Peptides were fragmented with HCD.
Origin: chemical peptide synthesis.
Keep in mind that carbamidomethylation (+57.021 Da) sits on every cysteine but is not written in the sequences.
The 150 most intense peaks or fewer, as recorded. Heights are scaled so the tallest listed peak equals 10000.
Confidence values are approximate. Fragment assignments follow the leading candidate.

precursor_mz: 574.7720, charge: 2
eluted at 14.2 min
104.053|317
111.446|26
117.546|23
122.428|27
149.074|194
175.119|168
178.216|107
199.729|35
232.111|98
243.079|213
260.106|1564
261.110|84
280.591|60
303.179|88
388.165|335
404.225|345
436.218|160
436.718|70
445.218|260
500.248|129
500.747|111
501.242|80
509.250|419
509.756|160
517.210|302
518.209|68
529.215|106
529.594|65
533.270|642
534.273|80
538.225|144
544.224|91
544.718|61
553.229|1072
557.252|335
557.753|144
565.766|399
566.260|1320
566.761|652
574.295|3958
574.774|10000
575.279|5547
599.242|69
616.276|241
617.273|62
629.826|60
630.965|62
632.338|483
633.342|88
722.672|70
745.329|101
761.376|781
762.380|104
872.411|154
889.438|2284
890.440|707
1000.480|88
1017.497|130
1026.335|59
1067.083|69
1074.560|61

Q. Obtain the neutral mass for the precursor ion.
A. 1147.529 Da, from (m/z − 1.00728) × 2.

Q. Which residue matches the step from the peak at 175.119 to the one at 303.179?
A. The peaks are 128.060 apart, matching glutamine (Q) with residue mass 128.059.

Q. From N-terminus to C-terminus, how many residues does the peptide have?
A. 9 residues.

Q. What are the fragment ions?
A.
175.12: y1
303.18: y2
404.23: y3
533.27: y4
632.34: y5
761.38: y6
889.44: y7
445.22: y7++
1017.50: y8
509.25: y8++
260.11: b2
388.17: b3
517.21: b4
616.28: b5
745.33: b6
872.41: y7-NH3
436.22: y7-H2O++
1000.48: y8-NH3
500.25: y8-H2O++
243.08: b2-NH3
599.24: b5-NH3
232.11: a2
565.77: p-H2O++
566.26: p-NH3++
574.77: p++
104.05: imm(M)
261.11: b2 iso1
436.72: y7-H2O++ iso1
500.75: y8-H2O++ iso1
509.76: y8++ iso1
518.21: b4 iso1
534.27: y4 iso1
566.76: p-NH3++ iso1
575.28: p++ iso1
633.34: y5 iso1
762.38: y6 iso1
890.44: y7 iso1

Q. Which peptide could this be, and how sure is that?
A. MQQEVETQR (99%)

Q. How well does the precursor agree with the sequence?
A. m/z (calc) = 574.7719; error = +0.2 ppm.

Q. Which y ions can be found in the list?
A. y1, y2, y3, y4, y5, y6, y7 and y8.

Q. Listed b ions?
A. b2, b3, b4, b5 and b6.